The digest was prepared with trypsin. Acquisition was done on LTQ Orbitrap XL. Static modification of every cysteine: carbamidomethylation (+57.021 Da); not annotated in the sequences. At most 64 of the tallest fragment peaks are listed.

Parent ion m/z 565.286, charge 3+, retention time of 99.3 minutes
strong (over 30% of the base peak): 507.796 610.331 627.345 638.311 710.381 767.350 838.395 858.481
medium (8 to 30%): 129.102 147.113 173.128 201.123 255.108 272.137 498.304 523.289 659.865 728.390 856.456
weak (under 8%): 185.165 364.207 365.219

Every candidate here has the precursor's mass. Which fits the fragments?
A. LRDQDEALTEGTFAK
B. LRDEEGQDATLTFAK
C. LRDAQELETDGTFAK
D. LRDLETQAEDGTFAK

Answer D: LRDLETQAEDGTFAK. How many b and y ions match? 3 for A, 2 for B, 4 for C and 10 for D.

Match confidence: 0.99
Marked peaks:
129.102: y1-18
147.113: y1
201.123: y2-17
272.137: int(RD)
365.219: y3
498.304: b4
523.289: y5
627.345: b5
638.311: y6
710.381: b6-18
728.390: b6
767.350: y7
838.395: y8
856.456: b7